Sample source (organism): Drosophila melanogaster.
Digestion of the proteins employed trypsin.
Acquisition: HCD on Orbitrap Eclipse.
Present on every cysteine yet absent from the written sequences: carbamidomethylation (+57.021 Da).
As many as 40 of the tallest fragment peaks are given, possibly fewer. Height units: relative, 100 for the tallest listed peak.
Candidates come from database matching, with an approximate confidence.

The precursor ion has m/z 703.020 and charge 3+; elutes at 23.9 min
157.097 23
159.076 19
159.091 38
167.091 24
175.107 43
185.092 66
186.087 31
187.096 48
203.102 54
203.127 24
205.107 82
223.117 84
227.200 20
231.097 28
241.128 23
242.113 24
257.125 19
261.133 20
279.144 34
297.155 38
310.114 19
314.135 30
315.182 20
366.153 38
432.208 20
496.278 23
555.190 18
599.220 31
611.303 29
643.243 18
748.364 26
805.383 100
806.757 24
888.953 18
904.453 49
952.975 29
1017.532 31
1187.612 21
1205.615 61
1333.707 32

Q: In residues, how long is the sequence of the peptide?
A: 19 amino acid residues.

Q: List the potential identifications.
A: TTEANAWKSTLVGHDTFTK
Confidence: 0.99

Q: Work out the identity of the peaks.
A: 805.383 [y7], 185.092 [b2-H2O], 1205.615 [y11], 203.102 [b2], 904.453 [y8], 175.107 [a2], 159.091 [W immonium], 1333.707 [y12], 1017.532 [y9], 186.087 [int. AN], 314.135 [b3-H2O], 952.975 [y17 2+], 611.303 [y5], 231.097 [int. TE], 748.364 [y6], 157.097 [int. VG], 496.278 [y4], 1187.612 [y11-H2O], 315.182 [int. WK], 310.114 [int. GHD], 257.125 [int. ANA]

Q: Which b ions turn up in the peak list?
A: b2.

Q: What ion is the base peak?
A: That peak, m/z 805.383, is y7: the last 7 residues (GHDTFTK), charge 1+.

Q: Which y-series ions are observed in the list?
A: y4, y5, y6, y7, y8, y9, y11, y12 and y17.

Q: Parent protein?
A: Streptavidin (P22629, Streptomyces avidinii), residues 138 to 156.